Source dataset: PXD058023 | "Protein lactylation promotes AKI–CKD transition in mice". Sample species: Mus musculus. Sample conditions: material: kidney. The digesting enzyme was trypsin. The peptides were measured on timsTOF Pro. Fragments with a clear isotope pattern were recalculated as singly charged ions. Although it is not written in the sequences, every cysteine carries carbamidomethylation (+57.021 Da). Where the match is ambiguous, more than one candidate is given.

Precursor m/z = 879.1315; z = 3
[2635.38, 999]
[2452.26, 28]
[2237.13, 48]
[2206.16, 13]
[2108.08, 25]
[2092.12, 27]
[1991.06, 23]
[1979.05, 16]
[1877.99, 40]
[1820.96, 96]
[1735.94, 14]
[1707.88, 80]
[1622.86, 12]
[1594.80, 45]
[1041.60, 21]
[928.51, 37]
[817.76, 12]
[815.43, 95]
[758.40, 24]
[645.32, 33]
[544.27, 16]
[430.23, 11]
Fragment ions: [(430.23, "y4"), (544.27, "y5"), (645.32, "y6"), (758.40, "y7"), (815.43, "y8"), (817.76, "y21(3+)"), (928.51, "y9"), (1041.60, "y10"), (1594.80, "b13"), (1622.86, "y15"), (1707.88, "b14"), (1735.94, "y16"), (1820.96, "b15"), (1877.99, "b16"), (1979.05, "y18"), (1991.06, "b17"), (2092.12, "b18"), (2108.08, "y19"), (2206.16, "b19"), (2237.13, "y20"), (2635.38, "precursor")]
Match: LAK[+86.0368]EEGWLAEHMLILGITNPEGK
Probability correct: 0.80
Also possible: none close
Measured neutral mass: 2634.373 Da